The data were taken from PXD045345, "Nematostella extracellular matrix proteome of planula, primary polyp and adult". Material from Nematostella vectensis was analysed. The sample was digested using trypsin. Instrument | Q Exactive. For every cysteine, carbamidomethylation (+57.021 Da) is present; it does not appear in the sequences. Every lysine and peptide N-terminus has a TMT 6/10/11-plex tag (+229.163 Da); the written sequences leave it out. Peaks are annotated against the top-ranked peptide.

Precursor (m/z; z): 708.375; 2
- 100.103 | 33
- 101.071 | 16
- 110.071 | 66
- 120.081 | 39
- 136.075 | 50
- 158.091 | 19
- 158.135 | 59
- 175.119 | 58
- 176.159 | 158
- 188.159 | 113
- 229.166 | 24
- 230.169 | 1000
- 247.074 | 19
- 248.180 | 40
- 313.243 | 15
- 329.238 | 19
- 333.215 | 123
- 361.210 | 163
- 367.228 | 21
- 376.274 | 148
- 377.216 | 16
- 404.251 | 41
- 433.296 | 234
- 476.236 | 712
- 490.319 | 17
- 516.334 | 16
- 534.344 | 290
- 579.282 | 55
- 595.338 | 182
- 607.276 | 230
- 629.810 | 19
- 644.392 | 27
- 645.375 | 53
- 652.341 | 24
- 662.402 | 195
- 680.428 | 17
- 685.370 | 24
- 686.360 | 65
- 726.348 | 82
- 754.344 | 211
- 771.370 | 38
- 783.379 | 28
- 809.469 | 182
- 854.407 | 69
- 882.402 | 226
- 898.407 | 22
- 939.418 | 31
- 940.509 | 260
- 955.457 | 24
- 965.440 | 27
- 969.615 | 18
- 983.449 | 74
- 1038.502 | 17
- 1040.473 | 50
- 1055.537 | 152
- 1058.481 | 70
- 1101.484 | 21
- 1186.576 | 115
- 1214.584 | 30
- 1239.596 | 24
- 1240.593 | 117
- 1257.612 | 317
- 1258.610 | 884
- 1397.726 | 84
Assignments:
* 376.274 = y1
* 433.296 = y2
* 534.344 = y3
* 662.402 = y4
* 809.469 = y5
* 940.509 = y6
* 1055.537 = y7
* 361.210 = b1
* 476.236 = b2
* 607.276 = b3
* 754.344 = b4
* 882.402 = b5
* 983.449 = b6
* 1040.473 = b7
* 516.334 = y3-H2O
* 644.392 = y4-H2O
* 645.375 = y4-NH3
* 1038.502 = y7-NH3
* 965.440 = b6-H2O
* 333.215 = a1
* 579.282 = a3
* 726.348 = a4
* 854.407 = a5
* 955.457 = a6
* 247.074 = internal DM
* 101.071 = immonium Q
* 120.081 = immonium F
* 230.169 = tag ion
Proposed peptide: MDMFQTGK (99%)
Monoisotopic mass: 1414.7354 Da; Intensity explained: 62%; Bond coverage: 7 of 7; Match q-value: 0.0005; Protein match: ZP domain-containing protein (NEMVEDRAFT_v1g204836, A7S0C9); Organism: Nematostella vectensis